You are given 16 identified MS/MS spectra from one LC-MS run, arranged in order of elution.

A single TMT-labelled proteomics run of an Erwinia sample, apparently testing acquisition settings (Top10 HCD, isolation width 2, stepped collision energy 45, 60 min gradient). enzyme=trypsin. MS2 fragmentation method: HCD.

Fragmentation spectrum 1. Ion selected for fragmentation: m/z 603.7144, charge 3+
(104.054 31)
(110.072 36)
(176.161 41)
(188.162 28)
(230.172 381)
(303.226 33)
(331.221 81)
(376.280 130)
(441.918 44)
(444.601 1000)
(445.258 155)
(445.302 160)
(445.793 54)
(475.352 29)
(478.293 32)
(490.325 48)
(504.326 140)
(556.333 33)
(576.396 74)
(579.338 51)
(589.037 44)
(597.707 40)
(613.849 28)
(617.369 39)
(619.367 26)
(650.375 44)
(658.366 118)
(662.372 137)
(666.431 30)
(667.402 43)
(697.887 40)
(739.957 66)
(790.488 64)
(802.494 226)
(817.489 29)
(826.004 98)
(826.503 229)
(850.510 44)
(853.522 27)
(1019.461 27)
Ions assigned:
376.28 y1+
475.35 y2+
576.40 y3+
802.49 y5+
666.43 y8++
739.96 y9++
331.22 b1+
478.29 b2+
579.34 b3+
650.38 b4+
504.33 b5++
617.37 b7++
303.23 a1+
597.71 parent-H2O+++
230.17 intact tag
Shortlist:
- (+229.16)-TFTAK(+229.16)PETVK(+229.16): 99%
Precursor mass error: +10.9 ppm | Matched intensity: 35%

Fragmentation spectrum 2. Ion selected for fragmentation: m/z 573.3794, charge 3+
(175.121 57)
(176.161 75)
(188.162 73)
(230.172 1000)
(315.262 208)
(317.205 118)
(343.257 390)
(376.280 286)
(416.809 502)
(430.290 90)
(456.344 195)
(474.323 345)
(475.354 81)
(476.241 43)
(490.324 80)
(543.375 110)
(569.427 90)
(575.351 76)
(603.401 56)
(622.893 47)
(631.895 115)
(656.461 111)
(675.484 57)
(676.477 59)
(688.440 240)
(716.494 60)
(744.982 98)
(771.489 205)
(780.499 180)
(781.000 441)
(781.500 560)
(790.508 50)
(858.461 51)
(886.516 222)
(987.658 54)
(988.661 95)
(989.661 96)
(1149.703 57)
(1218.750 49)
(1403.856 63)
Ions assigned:
376.28 y1+
475.35 y2+
416.81 y3++
474.32 y4++
1149.70 y6+
575.35 y6++
631.90 y7++
688.44 y8++
343.26 b1+
456.34 b2+
569.43 b3+
656.46 b4+
771.49 b5+
886.52 b6+
622.89 y7-H2O++
315.26 a1+
230.17 intact tag
Shortlist:
- (+229.16)-IILSDDK(+229.16)VK(+229.16): 99%
Precursor mass error: +12.0 ppm | Matched intensity: 61%

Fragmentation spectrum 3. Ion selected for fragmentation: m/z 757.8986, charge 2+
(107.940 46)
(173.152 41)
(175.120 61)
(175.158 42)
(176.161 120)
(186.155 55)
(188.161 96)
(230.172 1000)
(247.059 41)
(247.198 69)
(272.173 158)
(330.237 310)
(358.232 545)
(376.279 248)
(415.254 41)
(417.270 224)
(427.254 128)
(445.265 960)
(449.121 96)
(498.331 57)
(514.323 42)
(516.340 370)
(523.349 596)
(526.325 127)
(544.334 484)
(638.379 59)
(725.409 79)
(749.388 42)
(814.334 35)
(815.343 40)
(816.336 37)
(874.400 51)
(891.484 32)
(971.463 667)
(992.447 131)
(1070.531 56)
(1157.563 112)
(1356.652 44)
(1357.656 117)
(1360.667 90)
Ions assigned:
376.28 y1+
523.35 y2+
638.38 y3+
725.41 y4+
971.46 y6+
1070.53 y7+
1157.56 y8+
358.23 b1+
445.27 b2+
544.33 b3+
992.45 b7+
427.25 b2-H2O+
526.33 b3-H2O+
330.24 a1+
417.27 a2+
516.34 a3+
749.39 parent-NH3++
247.06 internal-PC[+45.9877]
449.12 internal-PC[+45.9877]SD
230.17 intact tag
Shortlist:
- [+229.1629]-QSVPC[+45.9877]SDFK[+229.1629]: 90%

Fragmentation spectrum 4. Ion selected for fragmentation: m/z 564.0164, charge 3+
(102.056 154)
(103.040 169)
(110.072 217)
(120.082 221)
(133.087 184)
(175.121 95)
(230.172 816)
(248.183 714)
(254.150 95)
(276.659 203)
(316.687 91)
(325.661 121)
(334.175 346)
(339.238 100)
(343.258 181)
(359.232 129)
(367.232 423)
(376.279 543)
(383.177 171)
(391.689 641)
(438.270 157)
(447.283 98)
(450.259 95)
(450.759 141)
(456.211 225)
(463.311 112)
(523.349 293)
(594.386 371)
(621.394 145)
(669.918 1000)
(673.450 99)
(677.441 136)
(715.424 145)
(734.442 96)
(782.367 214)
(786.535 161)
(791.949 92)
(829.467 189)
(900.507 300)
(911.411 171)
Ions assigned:
376.28 y1+
463.31 y2+
677.44 y4+
715.42 b5+
829.47 b6+
900.51 b7+
230.17 intact tag
Shortlist:
- (+229.16)-VLTGDNAIITSK(+229.16): 90%
Precursor mass error: +11.5 ppm | Matched intensity: 23%

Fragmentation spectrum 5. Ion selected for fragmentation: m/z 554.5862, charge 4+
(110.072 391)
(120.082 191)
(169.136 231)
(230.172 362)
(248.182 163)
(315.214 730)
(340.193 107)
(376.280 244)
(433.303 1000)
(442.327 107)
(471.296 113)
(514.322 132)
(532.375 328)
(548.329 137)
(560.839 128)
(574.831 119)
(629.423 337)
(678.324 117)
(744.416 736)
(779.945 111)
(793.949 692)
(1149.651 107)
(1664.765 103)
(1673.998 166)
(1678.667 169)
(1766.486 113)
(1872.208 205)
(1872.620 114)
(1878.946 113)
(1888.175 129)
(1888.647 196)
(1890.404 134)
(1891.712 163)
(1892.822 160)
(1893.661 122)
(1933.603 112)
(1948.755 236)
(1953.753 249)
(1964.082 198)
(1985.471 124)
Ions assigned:
376.28 y1+
433.30 y2+
532.38 y3+
629.42 y4+
315.21 y4++
514.32 b3+
574.83 b9++
744.42 b12++
793.95 b13++
110.07 H immonium
230.17 intact tag
Shortlist:
- (+229.16)-GLNVNNLGHPIEVPVGK(+229.16): 90%
Precursor mass error: +12.0 ppm | Matched intensity: 54%

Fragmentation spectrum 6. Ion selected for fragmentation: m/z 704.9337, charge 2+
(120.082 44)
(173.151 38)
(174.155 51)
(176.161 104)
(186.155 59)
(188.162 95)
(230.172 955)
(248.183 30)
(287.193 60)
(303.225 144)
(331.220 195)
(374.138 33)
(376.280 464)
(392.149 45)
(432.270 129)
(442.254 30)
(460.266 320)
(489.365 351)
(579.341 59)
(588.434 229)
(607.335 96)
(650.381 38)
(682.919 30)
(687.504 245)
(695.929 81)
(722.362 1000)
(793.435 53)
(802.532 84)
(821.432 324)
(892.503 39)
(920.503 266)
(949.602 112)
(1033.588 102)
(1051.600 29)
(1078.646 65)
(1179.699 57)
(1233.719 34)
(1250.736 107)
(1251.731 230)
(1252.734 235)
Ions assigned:
376.28 y1+
489.37 y2+
588.43 y3+
687.50 y4+
802.53 y5+
949.60 y6+
1078.65 y7+
331.22 b1+
460.27 b2+
607.34 b3+
722.36 b4+
821.43 b5+
920.50 b6+
1033.59 b7+
442.25 b2-H2O+
303.23 a1+
432.27 a2+
579.34 a3+
793.44 a5+
892.50 a6+
695.93 parent-H2O++
374.14 internal-EFD-H2O
392.15 internal-EFD
120.08 F immonium
230.17 intact tag
Shortlist:
- (+229.16)-TEFDVVLK(+229.16): 99%
Precursor mass error: +10.6 ppm | Matched intensity: 82%

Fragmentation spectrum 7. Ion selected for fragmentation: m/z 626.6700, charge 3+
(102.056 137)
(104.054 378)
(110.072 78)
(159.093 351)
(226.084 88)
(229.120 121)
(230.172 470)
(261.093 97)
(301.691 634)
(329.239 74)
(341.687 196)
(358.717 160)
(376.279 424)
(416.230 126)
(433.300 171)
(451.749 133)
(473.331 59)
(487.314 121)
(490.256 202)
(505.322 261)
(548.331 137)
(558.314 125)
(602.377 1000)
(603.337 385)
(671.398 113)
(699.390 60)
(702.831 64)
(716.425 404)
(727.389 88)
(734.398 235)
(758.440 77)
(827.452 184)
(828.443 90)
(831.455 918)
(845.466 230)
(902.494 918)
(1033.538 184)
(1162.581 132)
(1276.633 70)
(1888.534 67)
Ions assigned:
376.28 y1+
505.32 y2+
602.38 y3+
301.69 y3++
358.72 y4++
845.47 y5+
490.26 b2+
603.34 b3+
716.43 b4+
831.46 b5+
902.49 b6+
1033.54 b7+
1162.58 b8+
1276.63 b9+
487.31 y2-H2O+
699.39 y4-NH3+
827.45 y5-H2O+
828.44 y5-NH3+
229.12 internal-LD
261.09 internal-ME
102.06 E immonium
104.05 M immonium
230.17 intact tag
Shortlist:
- (+229.16)-EMLLDAMENPEK(+229.16): 99%
Precursor mass error: +10.7 ppm | Matched intensity: 78%

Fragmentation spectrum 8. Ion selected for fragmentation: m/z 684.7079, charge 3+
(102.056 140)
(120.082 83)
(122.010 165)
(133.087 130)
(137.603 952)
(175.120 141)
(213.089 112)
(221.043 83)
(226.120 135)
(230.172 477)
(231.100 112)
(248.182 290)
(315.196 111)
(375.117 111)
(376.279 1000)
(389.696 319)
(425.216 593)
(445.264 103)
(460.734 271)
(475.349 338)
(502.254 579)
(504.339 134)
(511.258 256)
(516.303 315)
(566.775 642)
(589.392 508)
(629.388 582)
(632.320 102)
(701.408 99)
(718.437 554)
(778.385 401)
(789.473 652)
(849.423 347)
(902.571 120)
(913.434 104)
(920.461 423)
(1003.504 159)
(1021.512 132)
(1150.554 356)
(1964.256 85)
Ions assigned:
376.28 y1+
475.35 y2+
589.39 y3+
718.44 y4+
789.47 y5+
445.26 b2+
516.30 b3+
629.39 b4+
778.39 b5+
849.42 b6+
920.46 b7+
1021.51 b8+
1150.55 b9+
701.41 y4-NH3+
1003.50 b8-H2O+
213.09 internal-TE-H2O
221.04 internal-C[+45.9877]A
231.10 internal-TE
102.06 E immonium
230.17 intact tag
Shortlist:
- [+229.1629]-SQAIC[+45.9877]AATEIAENVK[+229.1629]: 90%

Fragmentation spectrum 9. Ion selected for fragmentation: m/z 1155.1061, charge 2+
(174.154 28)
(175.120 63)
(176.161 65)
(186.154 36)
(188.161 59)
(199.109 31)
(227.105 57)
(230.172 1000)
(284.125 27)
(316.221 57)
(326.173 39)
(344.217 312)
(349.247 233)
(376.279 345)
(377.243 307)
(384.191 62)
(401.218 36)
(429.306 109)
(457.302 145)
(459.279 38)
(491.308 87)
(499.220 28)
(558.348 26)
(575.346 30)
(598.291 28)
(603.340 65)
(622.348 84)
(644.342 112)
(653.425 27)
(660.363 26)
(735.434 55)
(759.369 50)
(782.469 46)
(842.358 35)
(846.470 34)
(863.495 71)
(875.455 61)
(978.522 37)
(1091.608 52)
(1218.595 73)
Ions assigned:
376.28 y1+
491.31 y2+
622.35 y3+
735.43 y4+
863.50 y5+
978.52 y6+
1091.61 y7+
377.24 b1+
603.34 b3+
660.36 b4+
875.46 b6+
1218.60 b9+
846.47 y5-NH3+
349.25 a1+
575.35 a3+
284.13 internal-PEG
499.22 internal-PEGTN
598.29 internal-PEGTNV
230.17 intact tag
Shortlist:
- (+229.16)-FPEGTNVEDIDQLMDK(+229.16): 99%
Precursor mass error: +13.6 ppm | Matched intensity: 65%

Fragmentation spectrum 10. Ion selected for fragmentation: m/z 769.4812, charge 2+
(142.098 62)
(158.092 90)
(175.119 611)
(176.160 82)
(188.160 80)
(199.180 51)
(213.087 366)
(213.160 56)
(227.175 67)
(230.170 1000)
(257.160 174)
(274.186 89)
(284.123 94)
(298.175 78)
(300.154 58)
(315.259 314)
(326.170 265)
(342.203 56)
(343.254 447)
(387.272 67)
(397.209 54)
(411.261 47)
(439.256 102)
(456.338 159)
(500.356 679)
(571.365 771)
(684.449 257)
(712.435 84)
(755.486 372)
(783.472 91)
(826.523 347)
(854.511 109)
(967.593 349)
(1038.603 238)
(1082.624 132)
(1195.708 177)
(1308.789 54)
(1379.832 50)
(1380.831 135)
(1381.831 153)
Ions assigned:
175.12 y1+
274.19 y2+
387.27 y3+
500.36 y4+
712.44 y6+
783.47 y7+
854.51 y8+
967.59 y9+
1082.62 y10+
1195.71 y11+
343.25 b1+
456.34 b2+
571.37 b3+
684.45 b4+
755.49 b5+
826.52 b6+
1038.60 b8+
158.09 y1-NH3+
257.16 y2-NH3+
315.26 a1+
199.18 internal-II-CO
213.09 internal-PD
213.16 internal-IV
227.18 internal-II
284.12 internal-APD
300.15 internal-DLA
326.17 internal-PDI
342.20 internal-LDL
397.21 internal-APDI
439.26 internal-PDII
230.17 intact tag
Shortlist:
- (+229.16)-LLDLAAPDIIVR: 99%
Precursor mass error: +2.4 ppm | Matched intensity: 91%

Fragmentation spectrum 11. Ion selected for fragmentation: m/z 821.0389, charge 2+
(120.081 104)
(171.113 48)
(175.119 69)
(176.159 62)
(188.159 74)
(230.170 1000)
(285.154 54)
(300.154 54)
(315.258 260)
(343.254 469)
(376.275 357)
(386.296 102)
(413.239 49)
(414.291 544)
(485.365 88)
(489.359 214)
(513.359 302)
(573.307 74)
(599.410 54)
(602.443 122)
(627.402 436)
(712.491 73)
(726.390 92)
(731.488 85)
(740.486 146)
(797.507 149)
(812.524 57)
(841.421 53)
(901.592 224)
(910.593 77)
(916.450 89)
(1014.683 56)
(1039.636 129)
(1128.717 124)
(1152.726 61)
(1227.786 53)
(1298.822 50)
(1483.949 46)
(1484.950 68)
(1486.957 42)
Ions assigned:
376.28 y1+
489.36 y2+
602.44 y3+
731.49 y4+
901.59 y6+
1014.68 y7+
1128.72 y8+
1227.79 y9+
1298.82 y10+
343.25 b1+
414.29 b2+
513.36 b3+
627.40 b4+
740.49 b5+
797.51 b6+
910.59 b7+
1039.64 b8+
1152.73 b9+
315.26 a1+
386.30 a2+
485.37 a3+
599.41 a4+
712.49 a5+
812.52 parent-NH3++
171.11 internal-AV
285.15 internal-AVN
300.15 internal-GLE
413.24 internal-IGLE
230.17 intact tag
Shortlist:
- (+229.16)-LAVNIGLEILK(+229.16): 90%
Precursor mass error: -0.6 ppm | Matched intensity: 88%
Likely also present: (+229.16)-LDDLDDAFSVFR [z=2] - y1+ 175.12, b3+ 573.31, y6+ 726.39, y7+ 841.42, b6+ 916.45

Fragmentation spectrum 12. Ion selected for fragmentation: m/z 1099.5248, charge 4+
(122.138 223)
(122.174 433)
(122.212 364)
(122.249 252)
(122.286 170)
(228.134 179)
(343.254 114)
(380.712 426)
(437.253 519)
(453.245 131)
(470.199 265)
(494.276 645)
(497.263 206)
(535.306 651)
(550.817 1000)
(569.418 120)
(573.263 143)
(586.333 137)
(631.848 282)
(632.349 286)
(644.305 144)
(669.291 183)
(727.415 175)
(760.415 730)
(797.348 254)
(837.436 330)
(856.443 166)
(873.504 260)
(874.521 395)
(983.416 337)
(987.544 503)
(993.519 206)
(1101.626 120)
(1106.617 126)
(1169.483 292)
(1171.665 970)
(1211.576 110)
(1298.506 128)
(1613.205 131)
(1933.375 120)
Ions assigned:
470.20 y4+
669.29 y6+
797.35 y8+
983.42 y10+
1169.48 y12+
1298.51 y13+
535.31 b3+
632.35 b4+
760.42 b5+
873.50 b6+
987.54 b7+
1171.67 b9+
453.25 internal-PQLN
573.26 internal-PVNFD
644.31 internal-PVNFDA
Shortlist:
- (+229.16)-GTFPQLNLAPVNFDALFM(+15.99)NYLQQQTEGEGEGAAQHQDA: 90%
Precursor mass error: -1.2 ppm | Matched intensity: 43%

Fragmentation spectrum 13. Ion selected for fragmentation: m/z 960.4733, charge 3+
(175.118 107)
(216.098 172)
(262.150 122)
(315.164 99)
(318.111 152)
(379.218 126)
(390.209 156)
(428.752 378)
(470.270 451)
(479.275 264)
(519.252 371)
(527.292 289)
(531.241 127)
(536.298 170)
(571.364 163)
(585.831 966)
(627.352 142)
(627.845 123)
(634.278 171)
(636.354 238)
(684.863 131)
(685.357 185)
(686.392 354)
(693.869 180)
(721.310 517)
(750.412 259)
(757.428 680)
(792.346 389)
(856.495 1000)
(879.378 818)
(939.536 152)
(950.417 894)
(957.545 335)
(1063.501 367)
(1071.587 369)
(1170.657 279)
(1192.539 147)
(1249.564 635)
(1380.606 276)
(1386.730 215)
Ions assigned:
175.12 y1+
262.15 y2+
390.21 y3+
519.25 y4+
634.28 y5+
721.31 y6+
792.35 y7+
879.38 y8+
950.42 y9+
1063.50 y10+
1192.54 y11+
1249.56 y12+
1380.61 y13+
571.36 b3+
686.39 b4+
757.43 b5+
856.50 b6+
957.55 b7+
1071.59 b8+
1170.66 b9+
1386.73 b11+
939.54 b7-H2O+
216.10 internal-TN
315.16 internal-VTN
318.11 internal-MGE
Shortlist:
- (+229.16)-EIVDAVTNVTDIMGEIASASDEQSR: 90%
Precursor mass error: -3.1 ppm | Matched intensity: 69%

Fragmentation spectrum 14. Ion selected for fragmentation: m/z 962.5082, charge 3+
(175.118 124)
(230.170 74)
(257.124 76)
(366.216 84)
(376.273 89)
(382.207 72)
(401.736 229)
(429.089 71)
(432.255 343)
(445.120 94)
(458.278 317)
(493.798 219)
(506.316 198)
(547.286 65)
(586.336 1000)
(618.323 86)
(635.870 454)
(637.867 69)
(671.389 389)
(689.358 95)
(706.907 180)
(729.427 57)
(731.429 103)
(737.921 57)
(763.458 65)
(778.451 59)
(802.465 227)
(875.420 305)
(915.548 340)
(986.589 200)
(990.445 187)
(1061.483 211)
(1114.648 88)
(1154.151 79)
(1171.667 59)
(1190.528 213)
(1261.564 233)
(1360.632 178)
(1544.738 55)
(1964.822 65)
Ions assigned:
175.12 y1+
432.26 y4+
547.29 y5+
618.32 y6+
689.36 y7+
875.42 y9+
990.45 y10+
1061.48 y11+
1190.53 y12+
1261.56 y13+
1360.63 y14+
1544.74 y16+
506.32 b2+
731.43 b4+
802.47 b5+
915.55 b6+
986.59 b7+
1114.65 b8+
1171.67 b9+
257.12 internal-AQG
230.17 intact tag
Shortlist:
- (+229.16)-YIPQAIAQGVAAIVAEADGEAADGTVR: 90%
Precursor mass error: -3.7 ppm | Matched intensity: 49%

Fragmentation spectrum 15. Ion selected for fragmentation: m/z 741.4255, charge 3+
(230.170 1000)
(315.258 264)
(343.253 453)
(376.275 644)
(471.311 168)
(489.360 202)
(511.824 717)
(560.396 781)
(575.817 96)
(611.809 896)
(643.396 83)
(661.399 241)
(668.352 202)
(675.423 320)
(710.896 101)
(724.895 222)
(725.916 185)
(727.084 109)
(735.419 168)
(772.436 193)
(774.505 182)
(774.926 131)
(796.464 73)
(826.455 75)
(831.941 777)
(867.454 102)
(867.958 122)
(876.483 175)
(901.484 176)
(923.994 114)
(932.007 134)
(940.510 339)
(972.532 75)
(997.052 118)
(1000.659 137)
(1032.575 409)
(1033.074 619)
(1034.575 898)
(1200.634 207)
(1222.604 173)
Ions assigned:
376.28 y1+
489.36 y2+
560.40 y3+
735.42 b4+
230.17 intact tag
Shortlist:
- (+229.16)-TLQYGEALDDLLTAIK(+229.16): 85%
Precursor mass error: -2.9 ppm | Matched intensity: 23%

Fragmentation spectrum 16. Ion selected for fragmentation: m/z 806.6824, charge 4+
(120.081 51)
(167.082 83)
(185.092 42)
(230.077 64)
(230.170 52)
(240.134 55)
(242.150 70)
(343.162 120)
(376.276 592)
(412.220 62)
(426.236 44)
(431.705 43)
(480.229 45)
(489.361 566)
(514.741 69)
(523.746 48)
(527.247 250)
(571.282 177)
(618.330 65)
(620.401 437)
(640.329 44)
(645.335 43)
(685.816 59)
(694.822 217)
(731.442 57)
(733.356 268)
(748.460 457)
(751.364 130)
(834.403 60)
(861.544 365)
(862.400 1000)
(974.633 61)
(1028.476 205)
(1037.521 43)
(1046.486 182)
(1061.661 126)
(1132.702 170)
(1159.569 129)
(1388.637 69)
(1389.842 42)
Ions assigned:
376.28 y1+
489.36 y2+
620.40 y3+
748.46 y4+
861.54 y5+
974.63 y6+
1061.66 y7+
1132.70 y8+
1389.84 y11+
618.33 b4+
733.36 b5+
862.40 b6+
1046.49 b8+
1159.57 b9+
1388.64 b11+
1028.48 b8-H2O+
834.40 a6+
167.08 internal-PS-H2O
185.09 internal-PS
230.08 internal-ND
242.15 internal-LQ
343.16 internal-IND
412.22 internal-PSIN
527.25 internal-PSIND
640.33 internal-PSINDL
120.08 F immonium
230.17 intact tag
Shortlist:
- (+229.16)-EASTDEPSINDLFSVGTVASILQMLK(+229.16): 90%
Precursor mass error: -2.9 ppm | Matched intensity: 85%